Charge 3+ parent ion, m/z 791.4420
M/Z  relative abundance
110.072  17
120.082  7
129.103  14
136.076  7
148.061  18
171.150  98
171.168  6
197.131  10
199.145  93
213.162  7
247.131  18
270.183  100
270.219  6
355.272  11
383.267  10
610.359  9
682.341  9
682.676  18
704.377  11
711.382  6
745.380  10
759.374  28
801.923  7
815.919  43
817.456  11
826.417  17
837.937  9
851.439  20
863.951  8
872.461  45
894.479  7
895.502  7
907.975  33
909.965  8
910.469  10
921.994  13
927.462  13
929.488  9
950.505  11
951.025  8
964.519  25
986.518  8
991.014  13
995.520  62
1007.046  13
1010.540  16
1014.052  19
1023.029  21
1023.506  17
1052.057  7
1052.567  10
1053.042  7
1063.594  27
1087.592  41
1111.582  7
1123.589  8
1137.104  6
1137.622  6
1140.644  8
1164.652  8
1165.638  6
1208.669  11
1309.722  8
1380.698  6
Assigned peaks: imm(H) = 110.07; y1+ = 148.06; a2+ = 171.15; PV internal = 197.13; b2+ = 199.15; IV internal = 213.16; y2+ = 247.13; b3+ = 270.18; a4+ = 355.27; b4+ = 383.27; y5+ = 610.36; PVQEHL internal = 704.38; PTRDQI internal = 711.38; b15++ = 817.46; b17++ = 950.51; y17-H2O++ = 986.52; y17++ = 995.52; b18++ = 1007.05; y18++ = 1052.06; y18++ 13C = 1052.57; y9+ = 1063.59; y19++ = 1087.59; b11+ = 1208.67; b12+ = 1309.72
ID: VVALPTRDQIDTPVQEHLIVE - strong
PTMs: none
Theoretical neutral mass: 2371.2747 Da
Precursor error: +12.4 ppm
Backbone bonds with an ion: 11 of 20
Source protein: Small ribosomal subunit protein uS4 (rpsD, A0A1M6GAD1)
Residues: 184-204
Observed mass: 2371.304 Da
Order taken from the database: P5-D11, P13-Q15

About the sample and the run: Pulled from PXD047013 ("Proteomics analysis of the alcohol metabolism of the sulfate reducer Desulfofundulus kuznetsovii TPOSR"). Sample origin: Desulfofundulus sp. TPOSR. Recorded for this sample: strain: TPOSR (DSM 110707); genome: GCF_011393055.1; material: cells; time: mid-exponential phase. The protein sample was treated with trypsin for digestion. How were the spectra acquired? On Orbitrap Exploris 480, using HCD.